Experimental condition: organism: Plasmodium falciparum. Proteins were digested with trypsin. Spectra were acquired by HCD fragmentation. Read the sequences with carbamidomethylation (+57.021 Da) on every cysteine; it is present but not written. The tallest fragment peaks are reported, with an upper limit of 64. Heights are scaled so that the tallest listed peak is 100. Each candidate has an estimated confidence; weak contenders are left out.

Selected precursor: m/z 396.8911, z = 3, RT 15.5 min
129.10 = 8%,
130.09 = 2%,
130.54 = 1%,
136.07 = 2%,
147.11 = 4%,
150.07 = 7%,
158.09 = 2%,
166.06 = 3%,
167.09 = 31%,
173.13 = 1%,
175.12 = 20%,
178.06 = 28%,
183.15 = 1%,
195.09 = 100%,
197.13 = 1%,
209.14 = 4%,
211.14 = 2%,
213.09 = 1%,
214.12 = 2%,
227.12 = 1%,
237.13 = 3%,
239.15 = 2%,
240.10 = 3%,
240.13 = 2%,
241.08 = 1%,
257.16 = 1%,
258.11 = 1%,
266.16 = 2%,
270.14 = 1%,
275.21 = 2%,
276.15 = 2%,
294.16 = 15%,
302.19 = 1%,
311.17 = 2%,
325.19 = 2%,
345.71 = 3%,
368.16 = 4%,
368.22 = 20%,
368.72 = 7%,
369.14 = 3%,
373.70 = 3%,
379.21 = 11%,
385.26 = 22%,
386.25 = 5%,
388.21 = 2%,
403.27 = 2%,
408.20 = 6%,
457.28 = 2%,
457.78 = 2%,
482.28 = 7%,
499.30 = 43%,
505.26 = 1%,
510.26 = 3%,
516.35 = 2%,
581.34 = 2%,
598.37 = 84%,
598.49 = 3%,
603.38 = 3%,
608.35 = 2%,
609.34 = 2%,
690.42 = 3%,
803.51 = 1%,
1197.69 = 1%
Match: QEQLSSIQKK
ID confidence: probable
Calculated monoisotopic mass: 1187.6510 Da
Error: +0.4 ppm
Intensity explained: 14%
Measured neutral mass: 1187.651 Da
Residues whose order the peaks leave open: Q1-E2
Annotated peaks:
129.10: y1-H2O
130.09: y1-NH3
147.11: y1
240.10: b2-H2O
241.08: b2-NH3
258.11: b2
275.21: y2
302.19: y5++
345.71: y6++
368.16: b3-H2O
369.14: b3-NH3
385.26: y3-H2O
403.27: y3
457.28: y8-H2O++
457.78: y8-NH3++
516.35: y4
603.38: y5
690.42: y6
803.51: y7